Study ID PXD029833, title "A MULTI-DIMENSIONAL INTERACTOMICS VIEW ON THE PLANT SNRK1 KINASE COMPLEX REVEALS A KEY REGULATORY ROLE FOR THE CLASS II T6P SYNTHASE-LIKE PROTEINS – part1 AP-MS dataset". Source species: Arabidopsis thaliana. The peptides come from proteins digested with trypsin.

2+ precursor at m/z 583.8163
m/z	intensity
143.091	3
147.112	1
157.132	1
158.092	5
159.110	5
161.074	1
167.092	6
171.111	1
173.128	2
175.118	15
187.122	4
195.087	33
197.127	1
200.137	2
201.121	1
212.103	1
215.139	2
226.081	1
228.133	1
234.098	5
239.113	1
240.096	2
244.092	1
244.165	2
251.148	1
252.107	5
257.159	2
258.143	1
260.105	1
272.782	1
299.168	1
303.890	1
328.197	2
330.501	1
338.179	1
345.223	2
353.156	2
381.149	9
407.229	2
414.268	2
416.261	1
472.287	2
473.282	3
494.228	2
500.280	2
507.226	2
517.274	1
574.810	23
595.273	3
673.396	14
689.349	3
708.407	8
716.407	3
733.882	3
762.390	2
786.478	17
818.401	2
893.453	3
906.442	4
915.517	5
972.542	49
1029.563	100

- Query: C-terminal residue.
  Arginine (R).

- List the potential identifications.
  HGGELTVQAVR (0.99)

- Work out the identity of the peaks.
  y1 +R at 175.118, y3 +AV at 345.223, y4 +Q at 473.282, y6 +TV at 673.396, y7 +L at 786.478, y8 +E at 915.517, y9 +G at 972.542, y10 +G at 1029.563, b2 +HG at 195.087, b3 +G at 252.107, b4 +E at 381.149, b5 +L at 494.228, y1-NH3 at 158.092, y2-NH3 at 257.159, y3-NH3 at 328.197, b3-H2O at 234.098, a2 at 167.092, a4 at 353.156, precursor-H2O^2 at 574.810, int AV at 171.111, int TV-CO at 173.128, int LT-H2O at 197.127, int VQ-CO at 200.137, int TV at 201.121, int LT at 215.139, int GGE-H2O at 226.081, int VQ at 228.133, int GGE at 244.092, int VQA at 299.168

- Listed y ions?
  y1, y3, y4, y6, y7, y8, y9 and y10.